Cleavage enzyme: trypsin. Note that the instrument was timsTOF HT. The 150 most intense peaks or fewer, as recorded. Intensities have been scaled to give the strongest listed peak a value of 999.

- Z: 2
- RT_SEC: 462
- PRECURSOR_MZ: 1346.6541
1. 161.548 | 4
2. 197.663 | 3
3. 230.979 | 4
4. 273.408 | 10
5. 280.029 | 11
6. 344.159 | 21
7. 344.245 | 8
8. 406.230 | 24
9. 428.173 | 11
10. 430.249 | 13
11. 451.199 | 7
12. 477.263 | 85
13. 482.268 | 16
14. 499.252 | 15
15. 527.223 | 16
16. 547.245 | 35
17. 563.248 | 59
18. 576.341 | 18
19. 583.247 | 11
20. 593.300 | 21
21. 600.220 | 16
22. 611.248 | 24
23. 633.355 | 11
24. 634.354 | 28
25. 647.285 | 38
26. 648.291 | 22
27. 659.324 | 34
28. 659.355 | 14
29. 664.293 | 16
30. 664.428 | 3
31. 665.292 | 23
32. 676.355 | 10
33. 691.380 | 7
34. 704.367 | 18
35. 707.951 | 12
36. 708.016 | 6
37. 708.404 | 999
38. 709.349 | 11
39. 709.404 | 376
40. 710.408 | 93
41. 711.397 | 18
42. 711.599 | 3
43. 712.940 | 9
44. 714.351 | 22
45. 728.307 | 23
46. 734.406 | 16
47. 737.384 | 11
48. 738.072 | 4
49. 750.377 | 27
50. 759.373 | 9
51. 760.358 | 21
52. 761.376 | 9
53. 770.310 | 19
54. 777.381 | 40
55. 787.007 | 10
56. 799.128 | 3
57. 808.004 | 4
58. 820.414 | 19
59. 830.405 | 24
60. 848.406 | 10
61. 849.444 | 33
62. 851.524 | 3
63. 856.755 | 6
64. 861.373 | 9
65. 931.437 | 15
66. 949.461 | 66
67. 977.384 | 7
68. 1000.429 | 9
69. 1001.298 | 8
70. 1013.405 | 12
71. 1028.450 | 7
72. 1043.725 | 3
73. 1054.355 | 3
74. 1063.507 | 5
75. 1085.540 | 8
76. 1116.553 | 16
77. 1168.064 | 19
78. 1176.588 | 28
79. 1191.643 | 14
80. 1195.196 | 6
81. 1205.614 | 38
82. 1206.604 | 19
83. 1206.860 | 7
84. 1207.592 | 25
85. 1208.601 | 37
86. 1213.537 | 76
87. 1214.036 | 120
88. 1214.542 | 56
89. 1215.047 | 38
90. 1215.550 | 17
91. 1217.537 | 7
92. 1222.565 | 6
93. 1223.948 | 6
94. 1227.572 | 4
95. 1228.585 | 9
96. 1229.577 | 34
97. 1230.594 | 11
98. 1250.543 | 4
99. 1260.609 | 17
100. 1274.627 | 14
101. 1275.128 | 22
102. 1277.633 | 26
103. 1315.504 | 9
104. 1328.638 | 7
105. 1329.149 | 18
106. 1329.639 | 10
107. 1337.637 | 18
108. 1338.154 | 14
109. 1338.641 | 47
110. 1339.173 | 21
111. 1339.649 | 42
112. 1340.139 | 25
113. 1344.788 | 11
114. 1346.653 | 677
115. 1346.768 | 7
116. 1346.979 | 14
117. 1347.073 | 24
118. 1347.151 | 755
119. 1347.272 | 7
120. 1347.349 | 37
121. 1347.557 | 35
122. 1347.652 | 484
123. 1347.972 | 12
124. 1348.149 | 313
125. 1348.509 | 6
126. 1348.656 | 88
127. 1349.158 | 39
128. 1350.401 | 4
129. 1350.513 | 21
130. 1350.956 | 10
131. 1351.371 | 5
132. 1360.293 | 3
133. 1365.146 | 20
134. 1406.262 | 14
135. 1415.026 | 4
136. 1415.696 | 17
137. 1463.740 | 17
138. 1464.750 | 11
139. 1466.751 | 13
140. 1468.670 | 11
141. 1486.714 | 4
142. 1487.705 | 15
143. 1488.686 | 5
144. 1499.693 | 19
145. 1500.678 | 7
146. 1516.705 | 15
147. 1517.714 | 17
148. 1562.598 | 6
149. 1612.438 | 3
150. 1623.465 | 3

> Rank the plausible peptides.
1. SGGPYTTIATNITSTNYTDTGVATGTK | 99%

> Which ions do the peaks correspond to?
y4+: 406.230
y5+: 477.263
b6+: 563.248
y6+: 576.341
y7+: 633.355
b7+: 664.293
y8+: 734.406
b8-H2O+: 759.373
b8+: 777.381
a9+: 820.414
b9-H2O+: 830.405
b9+: 848.406
y9+: 849.444
b10-H2O+: 931.437
b10+: 949.461
b11+: 1063.507
b12+: 1176.588
y12+: 1227.572
b13-NH3+: 1260.609
y25++: 1274.627
y25++ 13C: 1275.128
b13+: 1277.633
y13+: 1328.638
y13+ 13C: 1329.639
precursor-H2O++: 1337.637
precursor++: 1346.653
y15-NH3+: 1499.693
y15+: 1516.705
y15+ 13C: 1517.714